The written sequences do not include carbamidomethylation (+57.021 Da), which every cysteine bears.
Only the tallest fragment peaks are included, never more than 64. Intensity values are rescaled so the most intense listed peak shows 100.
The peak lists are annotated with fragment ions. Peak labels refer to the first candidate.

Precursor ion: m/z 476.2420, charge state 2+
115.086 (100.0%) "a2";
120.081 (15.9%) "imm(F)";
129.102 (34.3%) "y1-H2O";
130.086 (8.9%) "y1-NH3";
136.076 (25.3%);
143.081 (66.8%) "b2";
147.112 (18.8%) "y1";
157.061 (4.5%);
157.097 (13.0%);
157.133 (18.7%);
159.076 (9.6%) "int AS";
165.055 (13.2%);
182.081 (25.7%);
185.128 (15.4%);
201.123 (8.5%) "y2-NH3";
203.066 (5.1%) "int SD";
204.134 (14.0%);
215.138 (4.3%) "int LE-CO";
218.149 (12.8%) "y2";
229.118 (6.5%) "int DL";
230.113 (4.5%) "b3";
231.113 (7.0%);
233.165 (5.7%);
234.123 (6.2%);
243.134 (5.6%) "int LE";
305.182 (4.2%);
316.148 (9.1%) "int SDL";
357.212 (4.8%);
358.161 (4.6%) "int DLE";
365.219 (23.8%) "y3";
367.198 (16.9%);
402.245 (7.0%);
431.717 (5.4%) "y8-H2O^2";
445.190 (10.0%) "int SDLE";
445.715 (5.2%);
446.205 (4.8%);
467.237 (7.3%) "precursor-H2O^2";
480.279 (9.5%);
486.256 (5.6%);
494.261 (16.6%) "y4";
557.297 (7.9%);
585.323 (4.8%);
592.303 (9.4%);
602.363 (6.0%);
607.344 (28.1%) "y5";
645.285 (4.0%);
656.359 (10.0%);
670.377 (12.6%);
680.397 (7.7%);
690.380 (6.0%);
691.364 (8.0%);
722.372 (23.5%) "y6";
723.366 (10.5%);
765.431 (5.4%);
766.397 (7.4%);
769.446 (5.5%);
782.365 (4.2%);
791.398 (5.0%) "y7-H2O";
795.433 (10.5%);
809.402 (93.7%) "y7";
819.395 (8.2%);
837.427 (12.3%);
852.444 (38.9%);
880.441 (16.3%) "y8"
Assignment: AASDLEFAK (confidence 99%)
Calculated monoisotopic mass: 950.4709 Da
Intensity explained: 59%
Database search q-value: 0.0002
Stretches of unproven order: none
Probable second peptide in the scan: VGDTVLYGK, 2+, precursor 476.26. Ions: b2 (157.097); y2 (204.134); y3 (367.198); y4 (480.279); b6 (585.323); y6 (680.397); y8 (852.444)

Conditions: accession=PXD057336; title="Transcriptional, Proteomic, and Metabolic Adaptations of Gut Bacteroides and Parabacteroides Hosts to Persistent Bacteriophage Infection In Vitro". The proteins were cleaved with trypsin. The instrument was Orbitrap Exploris 480, and the fragmentation method was HCD.